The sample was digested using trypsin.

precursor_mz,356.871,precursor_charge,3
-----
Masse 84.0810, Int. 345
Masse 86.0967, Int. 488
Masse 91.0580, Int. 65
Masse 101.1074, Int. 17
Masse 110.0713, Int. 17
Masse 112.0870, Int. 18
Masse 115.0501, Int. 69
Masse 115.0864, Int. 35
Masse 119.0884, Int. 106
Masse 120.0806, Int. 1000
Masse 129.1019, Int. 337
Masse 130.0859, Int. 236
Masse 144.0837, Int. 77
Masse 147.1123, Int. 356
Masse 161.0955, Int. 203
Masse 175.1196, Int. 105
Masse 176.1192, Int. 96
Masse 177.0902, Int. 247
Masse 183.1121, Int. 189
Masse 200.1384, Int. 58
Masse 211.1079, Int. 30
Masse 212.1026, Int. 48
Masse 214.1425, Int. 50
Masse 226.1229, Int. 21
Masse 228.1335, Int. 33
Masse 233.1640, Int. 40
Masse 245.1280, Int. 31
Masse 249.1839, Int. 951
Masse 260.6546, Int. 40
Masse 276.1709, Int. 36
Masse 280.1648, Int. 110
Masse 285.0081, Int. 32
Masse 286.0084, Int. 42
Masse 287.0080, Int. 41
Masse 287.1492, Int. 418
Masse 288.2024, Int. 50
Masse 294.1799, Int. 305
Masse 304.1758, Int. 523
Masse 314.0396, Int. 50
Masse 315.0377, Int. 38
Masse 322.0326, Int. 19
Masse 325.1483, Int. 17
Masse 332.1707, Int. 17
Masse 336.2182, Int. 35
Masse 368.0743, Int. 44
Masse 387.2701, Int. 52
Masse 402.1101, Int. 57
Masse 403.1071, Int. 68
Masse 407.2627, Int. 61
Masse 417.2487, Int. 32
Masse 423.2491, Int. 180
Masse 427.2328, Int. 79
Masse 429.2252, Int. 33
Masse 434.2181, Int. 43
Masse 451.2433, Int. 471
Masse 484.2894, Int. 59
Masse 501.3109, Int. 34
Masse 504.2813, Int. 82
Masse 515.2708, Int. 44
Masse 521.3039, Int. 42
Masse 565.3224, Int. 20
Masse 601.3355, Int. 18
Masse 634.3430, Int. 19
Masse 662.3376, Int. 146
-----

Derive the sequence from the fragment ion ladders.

In neutral form, the 3+ precursor at m/z 356.871 has a mass of 1067.591 Da.

In the y series, reading runs from the C-terminus and begins at water plus a proton (19.018):
y1 147.1123: +128.0945 = K
y2 294.1799: +147.0676 = F
y3 407.2627: +113.0828 = L/I
y4 521.3039: +114.0412 = N
Step from the final y ion to the whole peptide (MH+): 547.29 = a gap that this step does not resolve

b ions read from the N-terminal end; the starting point is a proton (1.007):
b2 304.1758: +303.1685 = a gap (could be F + R, in either order)
b3 451.2433: +147.0675 = F
b5 662.3376: +211.0943 = a gap (could be N + P, in either order)
The whole peptide (MH+ - H2O) lies 388.25 above the last b ion, matching a gap that this step does not resolve

b 451.2433 plus y 521.3039 differs from the neutral mass plus two protons by 97.06 = P

So far the sequence reads {303.1685}FPNLFK, with masses in place of the unread parts. L = Leu or Ile.

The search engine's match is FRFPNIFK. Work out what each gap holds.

- FR: calculated 303.170, observed 303.1685
Whole peptide: calculated 1067.592 Da, measured 1067.591.

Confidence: 99%
Annotated peaks: imm(F) = 120.0806, b2+ = 304.1758, imm(L/I) = 86.0967, b3+ = 451.2433, b2-NH3+ = 287.1492, y1+ = 147.1123, imm(K-NH3) = 84.0810, y1-H2O+ = 129.1019, y2+ = 294.1799, y1-NH3+ = 130.0859, a3+ = 423.2491, b5+ = 662.3376, y4-NH3+ = 504.2813, y3+ = 407.2627, int. NI-CO = 200.1384, int. PN = 212.1026, int. RFPN = 515.2708, b3-NH3+ = 434.2181, y4+ = 521.3039, y2-H2O+ = 276.1709, int. NI = 228.1335, int. FP = 245.1280, b3++ = 226.1229, a5+ = 634.3430, y5-NH3+ = 601.3355, imm(R-NH3) = 112.0870, imm(K) = 101.1074